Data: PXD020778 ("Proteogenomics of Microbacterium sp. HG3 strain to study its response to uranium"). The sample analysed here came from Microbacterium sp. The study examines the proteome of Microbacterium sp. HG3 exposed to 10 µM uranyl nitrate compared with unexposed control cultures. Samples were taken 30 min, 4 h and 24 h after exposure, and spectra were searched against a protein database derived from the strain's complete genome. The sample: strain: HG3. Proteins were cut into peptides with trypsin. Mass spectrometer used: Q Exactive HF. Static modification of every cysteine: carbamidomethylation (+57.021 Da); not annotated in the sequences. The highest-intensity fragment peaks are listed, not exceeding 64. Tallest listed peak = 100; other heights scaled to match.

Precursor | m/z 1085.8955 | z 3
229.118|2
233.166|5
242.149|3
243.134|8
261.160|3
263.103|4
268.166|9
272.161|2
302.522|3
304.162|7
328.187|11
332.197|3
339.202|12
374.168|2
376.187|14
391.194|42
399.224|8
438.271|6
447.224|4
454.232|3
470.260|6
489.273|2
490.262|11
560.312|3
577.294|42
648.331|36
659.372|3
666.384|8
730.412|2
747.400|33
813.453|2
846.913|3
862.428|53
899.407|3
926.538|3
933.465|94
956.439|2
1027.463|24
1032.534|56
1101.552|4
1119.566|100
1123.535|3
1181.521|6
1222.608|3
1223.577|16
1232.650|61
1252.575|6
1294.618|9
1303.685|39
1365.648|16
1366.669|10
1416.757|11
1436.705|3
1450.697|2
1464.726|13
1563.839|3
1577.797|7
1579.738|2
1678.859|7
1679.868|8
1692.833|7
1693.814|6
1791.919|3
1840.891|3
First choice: IESNGNFHGAPVAAVLDFLAISVADVASVSER, almost certain
Mods: none | Molecular formula: C144H227N39O47 | Precursor mass error: +2.3 ppm | Backbone bonds with an ion: 22 of 31 | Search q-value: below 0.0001 | Source protein: Histidine ammonia-lyase (hutH, A0AAJ6ANP9)
Peak labels: {"229.118": "int(LD)", "233.166": "int(FL-CO)", "242.149": "int(VAA)", "243.134": "b_2", "261.160": "int(FL)", "263.103": "int(DF)", "268.166": "int(APV)", "272.161": "int(AIS)", "304.162": "y_2", "328.187": "int(VLD)", "332.197": "int(FLA)", "339.202": "int(APVA)", "374.168": "y_3-NH3", "376.187": "int(LDF)", "391.194": "y_3", "399.224": "int(AVLD)", "438.271": "int(PVAAV)", "447.224": "int(DFLA)", "489.273": "int(LDFL)", "490.262": "y_4", "577.294": "y_5", "648.331": "y_6", "747.400": "y_7", "846.913": "b_17^2", "862.428": "y_8", "899.407": "b_8", "933.465": "y_9", "1027.463": "b_10", "1032.534": "y_10", "1101.552": "y_11-H2O", "1119.566": "y_11", "1223.577": "b_12", "1232.650": "y_12", "1294.618": "b_13", "1303.685": "y_13", "1365.648": "b_14", "1416.757": "y_14", "1464.726": "b_15", "1563.839": "y_15", "1577.797": "b_16", "1678.859": "y_16", "1679.868": "y_16 13C", "1692.833": "b_17"}